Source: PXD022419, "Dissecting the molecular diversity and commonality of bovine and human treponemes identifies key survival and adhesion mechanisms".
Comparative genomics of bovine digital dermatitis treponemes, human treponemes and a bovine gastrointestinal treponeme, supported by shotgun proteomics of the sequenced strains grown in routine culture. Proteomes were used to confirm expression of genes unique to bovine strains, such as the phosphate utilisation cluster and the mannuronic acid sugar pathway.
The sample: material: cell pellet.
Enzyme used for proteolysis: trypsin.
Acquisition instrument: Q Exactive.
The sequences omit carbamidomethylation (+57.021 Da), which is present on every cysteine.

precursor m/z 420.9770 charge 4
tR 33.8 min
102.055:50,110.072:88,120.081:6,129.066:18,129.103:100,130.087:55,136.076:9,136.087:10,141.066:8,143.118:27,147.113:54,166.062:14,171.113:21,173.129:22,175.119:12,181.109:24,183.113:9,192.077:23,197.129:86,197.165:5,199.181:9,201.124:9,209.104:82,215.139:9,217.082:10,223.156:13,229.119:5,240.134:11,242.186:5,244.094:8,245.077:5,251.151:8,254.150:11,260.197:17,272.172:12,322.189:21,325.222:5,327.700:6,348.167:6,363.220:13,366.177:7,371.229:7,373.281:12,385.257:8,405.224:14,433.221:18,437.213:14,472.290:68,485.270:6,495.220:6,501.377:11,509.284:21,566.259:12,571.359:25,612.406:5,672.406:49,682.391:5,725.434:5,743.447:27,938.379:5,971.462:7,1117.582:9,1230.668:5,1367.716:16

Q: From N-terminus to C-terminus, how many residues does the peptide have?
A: The peptide has 14 residues.

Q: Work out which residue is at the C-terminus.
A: The residue is lysine (K).

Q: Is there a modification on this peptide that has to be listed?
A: None.

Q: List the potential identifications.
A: ELAHIDEENEKLIK, 99%

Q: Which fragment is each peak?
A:
a1+	102.055
imm H	110.072
y1-H2O+	129.103
y1-NH3+	130.087
y1+	147.113
a2+	215.139
y2-H2O+	242.186
y2+	260.197
LAH internal	322.189
HID internal	366.177
EKL internal	371.229
y3+	373.281
b4-H2O+	433.221
AHID internal	437.213
NEKL internal	485.270
HIDE internal	495.220
y4+	501.377
y5-H2O+	612.406
y9+	1117.582
y10+	1230.668
y11+	1367.716

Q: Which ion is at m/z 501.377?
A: m/z 501.377, ion y4+, the last 4 residues (KLIK), charge 1+.

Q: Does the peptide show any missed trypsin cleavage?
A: 1: after K11.

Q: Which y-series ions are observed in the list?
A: y1, y2, y3, y4, y9, y10 and y11.